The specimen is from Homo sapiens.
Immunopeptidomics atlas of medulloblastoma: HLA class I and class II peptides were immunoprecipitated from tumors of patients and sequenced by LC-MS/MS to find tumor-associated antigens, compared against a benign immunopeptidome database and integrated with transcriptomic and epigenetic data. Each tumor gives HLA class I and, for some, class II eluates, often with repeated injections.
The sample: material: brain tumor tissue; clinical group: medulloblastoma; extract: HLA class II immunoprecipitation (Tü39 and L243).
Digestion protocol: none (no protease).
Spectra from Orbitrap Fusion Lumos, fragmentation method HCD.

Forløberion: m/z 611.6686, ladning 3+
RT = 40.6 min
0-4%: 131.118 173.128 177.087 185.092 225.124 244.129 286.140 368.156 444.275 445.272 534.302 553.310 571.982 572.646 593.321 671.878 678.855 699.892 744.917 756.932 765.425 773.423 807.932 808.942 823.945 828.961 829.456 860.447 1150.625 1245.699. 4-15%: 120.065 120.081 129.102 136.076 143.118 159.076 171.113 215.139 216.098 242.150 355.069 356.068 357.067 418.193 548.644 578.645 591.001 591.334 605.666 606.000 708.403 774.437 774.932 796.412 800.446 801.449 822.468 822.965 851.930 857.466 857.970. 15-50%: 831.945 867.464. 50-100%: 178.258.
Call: VADAKRYIEKIQPSGGT - very strong
Mods: none; Molecular formula: C80H133N23O26; Calculated monoisotopic mass: 1831.9792 Da; Precursor error: +2.6 ppm; Intensity explained: 39%; Precursor neutral mass: 1831.984 Da; Residues whose order the peaks leave open: A4-Q12
Peak labels:
120.07,y1
177.09,y2
418.19,y5
774.44,y14²⁺
831.95,y15²⁺
867.46,y16²⁺
578.65,y16³⁺
171.11,b2
286.14,b3
708.40,b12²⁺
756.93,b13²⁺
800.45,b14²⁺
828.96,b15²⁺
857.47,b16²⁺
159.08,y2-H2O
216.10,y3-H2O
765.43,y14-H2O²⁺
699.89,b12-NH3²⁺
143.12,a2
605.67,p-H2O³⁺
136.08,Y immonium
606.00,p-H2O³⁺ iso1
774.93,y14²⁺ iso1
829.46,b15²⁺ iso1
857.97,b16²⁺ iso1